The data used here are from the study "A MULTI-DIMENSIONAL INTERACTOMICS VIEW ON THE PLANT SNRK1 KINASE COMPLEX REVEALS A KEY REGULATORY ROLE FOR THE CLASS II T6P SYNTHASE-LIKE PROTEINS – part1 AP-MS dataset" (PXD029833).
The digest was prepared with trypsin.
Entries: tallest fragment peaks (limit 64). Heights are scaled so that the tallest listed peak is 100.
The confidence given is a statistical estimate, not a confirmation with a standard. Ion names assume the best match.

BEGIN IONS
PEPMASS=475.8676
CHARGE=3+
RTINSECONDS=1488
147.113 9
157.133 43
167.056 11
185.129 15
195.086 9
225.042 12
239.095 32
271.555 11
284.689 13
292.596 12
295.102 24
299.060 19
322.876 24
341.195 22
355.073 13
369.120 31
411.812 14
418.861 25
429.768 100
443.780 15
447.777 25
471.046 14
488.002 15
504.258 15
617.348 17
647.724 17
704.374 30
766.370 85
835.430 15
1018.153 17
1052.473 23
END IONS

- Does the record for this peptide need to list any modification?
  Yes, the peptide has carbamidomethylation on C6.

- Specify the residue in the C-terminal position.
  That is lysine (K).

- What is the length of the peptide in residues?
  A total of 13 residues.

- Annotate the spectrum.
  147.113 y1
341.195 y3
504.258 y4
617.348 y5
704.374 y6
835.430 y7
1052.473 y9

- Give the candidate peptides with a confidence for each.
  NDGSGC[Carbamidomethyl]MSIYGHK - almost certain

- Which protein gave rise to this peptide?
  Peptidyl-prolyl cis-trans isomerase CYP22 (CYP22, Q9ZVJ4), residues 103 to 115; number of other genes with the same peptide: 1.

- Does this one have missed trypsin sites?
  Zero missed sites.